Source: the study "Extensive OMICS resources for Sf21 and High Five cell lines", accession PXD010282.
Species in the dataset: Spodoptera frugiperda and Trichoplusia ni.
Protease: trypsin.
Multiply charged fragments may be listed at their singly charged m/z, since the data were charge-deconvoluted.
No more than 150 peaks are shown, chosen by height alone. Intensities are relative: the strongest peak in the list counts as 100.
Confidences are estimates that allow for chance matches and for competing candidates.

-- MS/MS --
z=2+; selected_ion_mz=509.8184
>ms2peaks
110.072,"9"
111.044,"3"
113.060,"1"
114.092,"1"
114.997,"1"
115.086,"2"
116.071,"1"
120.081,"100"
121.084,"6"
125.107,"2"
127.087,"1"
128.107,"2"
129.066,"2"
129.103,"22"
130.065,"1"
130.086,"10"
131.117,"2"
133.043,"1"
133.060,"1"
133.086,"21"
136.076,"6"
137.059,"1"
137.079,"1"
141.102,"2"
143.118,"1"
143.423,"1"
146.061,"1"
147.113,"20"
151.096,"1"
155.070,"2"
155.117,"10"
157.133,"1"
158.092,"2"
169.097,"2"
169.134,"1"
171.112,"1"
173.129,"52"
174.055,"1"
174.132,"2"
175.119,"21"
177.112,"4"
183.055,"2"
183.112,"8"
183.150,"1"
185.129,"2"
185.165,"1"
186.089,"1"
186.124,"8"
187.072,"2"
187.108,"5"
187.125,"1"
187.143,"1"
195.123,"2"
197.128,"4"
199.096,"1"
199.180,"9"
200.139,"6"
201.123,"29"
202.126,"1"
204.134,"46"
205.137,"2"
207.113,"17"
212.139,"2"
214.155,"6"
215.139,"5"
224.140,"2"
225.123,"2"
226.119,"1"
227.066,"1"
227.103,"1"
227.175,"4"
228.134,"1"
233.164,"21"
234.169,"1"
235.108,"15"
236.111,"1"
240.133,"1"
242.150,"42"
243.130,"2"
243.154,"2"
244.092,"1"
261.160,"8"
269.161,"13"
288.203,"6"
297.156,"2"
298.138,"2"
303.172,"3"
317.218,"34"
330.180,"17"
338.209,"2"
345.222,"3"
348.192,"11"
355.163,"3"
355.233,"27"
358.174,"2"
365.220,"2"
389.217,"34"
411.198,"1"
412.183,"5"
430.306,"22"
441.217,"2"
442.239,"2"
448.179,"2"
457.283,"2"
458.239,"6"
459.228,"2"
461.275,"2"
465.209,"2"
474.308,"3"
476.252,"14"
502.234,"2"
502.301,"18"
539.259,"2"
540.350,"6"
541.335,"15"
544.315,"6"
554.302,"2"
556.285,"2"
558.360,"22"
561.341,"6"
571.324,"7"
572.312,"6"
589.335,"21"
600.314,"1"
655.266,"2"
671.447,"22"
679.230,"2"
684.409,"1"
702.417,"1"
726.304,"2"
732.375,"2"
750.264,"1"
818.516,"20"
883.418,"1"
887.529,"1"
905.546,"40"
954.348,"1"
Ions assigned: immonium F = 120.081, immonium F 13C = 121.084, y1-H2O = 129.103, y1-NH3 = 130.086, int(IG-CO) = 143.118, y1 = 147.113, int(IG) = 171.112, a2 = 173.129, a2 13C = 174.132, b2-H2O = 183.112, y2-H2O = 186.124, y2-NH3 = 187.108, int(LI-CO) = 199.180, b2 = 201.123, b2 13C = 202.126, y2 = 204.134, y2 13C = 205.137, int(SF-CO) = 207.113, int(LQ-CO) = 214.155, int(LI) = 227.175, int(FL-CO) = 233.164, int(FL-CO) 13C = 234.169, int(SF) = 235.108, int(SF) 13C = 236.111, int(LQ) = 242.150, int(LQ) 13C = 243.154, int(FL) = 261.160, y3 = 317.218, b3-H2O = 330.180, b3 = 348.192, int(LQL) = 355.233, int(FLQ) = 389.217, y4 = 430.306, b4 = 461.275, int(SFLQ) = 476.252, int(FLQL) = 502.301, y5-NH3 = 541.335, y5 = 558.360, a5 = 561.341, b5-H2O = 571.324, b5-NH3 = 572.312, b5 = 589.335, y6 = 671.447, b6-H2O = 684.409, b6 = 702.417, y7 = 818.516, y8-H2O = 887.529, y8 = 905.546
Candidate: ISFLQLIGK, probability 99%
Error: -0.0 ppm | Cleavages seen: 8 of 8 | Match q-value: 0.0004